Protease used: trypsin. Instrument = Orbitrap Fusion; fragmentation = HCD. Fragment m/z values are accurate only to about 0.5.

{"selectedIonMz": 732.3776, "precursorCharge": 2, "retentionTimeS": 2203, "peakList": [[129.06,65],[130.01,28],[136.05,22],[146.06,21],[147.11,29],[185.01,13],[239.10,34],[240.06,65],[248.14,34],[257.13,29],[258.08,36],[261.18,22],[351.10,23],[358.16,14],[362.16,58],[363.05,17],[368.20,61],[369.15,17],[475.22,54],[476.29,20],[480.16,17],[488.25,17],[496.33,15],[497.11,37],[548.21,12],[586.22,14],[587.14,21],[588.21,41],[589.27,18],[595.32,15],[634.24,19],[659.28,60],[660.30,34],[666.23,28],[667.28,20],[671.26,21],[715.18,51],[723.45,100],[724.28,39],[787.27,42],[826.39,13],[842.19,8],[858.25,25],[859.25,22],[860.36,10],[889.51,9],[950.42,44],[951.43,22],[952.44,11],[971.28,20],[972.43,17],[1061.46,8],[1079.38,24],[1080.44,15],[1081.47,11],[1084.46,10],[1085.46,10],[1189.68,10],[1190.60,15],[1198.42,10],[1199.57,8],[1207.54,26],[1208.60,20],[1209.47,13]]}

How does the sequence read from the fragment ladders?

Neutral mass 1462.741 Da (precursor m/z 732.3776, 2+).

Start at 19.018 (water plus a proton) and follow the y series from the C-terminus:
y1 147.11: +128.09 = K/Q
y2 248.14: +101.03 = T
y3 362.16: +114.02 = N
y4 475.22: +113.06 = L/I
y5 588.21: +112.99 = L/I
y6 659.28: +71.07 = A
y7 787.27: +127.99 = K/Q
y8 950.42: +163.15 = Y
y9 1079.38: +128.96 = E
y10 1207.54: +128.16 = K/Q
Remainder from the last y ion to MH+: 256.21 = a mass that would fit K/Q + K/Q

Partial sequence: <gap 256.21>(K/Q)EY(K/Q)ALLNT(K/Q). Read L as L or I.

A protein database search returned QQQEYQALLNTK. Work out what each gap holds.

256.21 Da is QQ, whose residues add up to 256.117.
The whole peptide comes to 1462.742 Da, against 1462.741 measured.

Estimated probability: 99%
Peak annotations:
- y1-H2O, 129.06
- immonium Y, 136.05
- y1, 147.11
- b2-H2O, 239.10
- b2-NH3, 240.06
- y2, 248.14
- b2, 257.13
- y3, 362.16
- y3 M+1, 363.05
- b3-NH3, 368.20
- b3-NH3 M+1, 369.15
- y4, 475.22
- y4 M+1, 476.29
- b4-H2O, 496.33
- b4-NH3, 497.11
- y5, 588.21
- y5 M+1, 589.27
- y6, 659.28
- y6 M+1, 660.30
- p-H2O^2, 723.45
- y7, 787.27
- b7-H2O, 858.25
- y8, 950.42
- y8 M+1, 951.43
- b8-H2O, 971.28
- y9-H2O, 1061.46
- y9, 1079.38
- y9 M+1, 1080.44
- b9-H2O, 1084.46
- y10-NH3, 1190.60
- b10-H2O, 1198.42
- b10-H2O M+1, 1199.57
- y10, 1207.54
- y10 M+1, 1208.60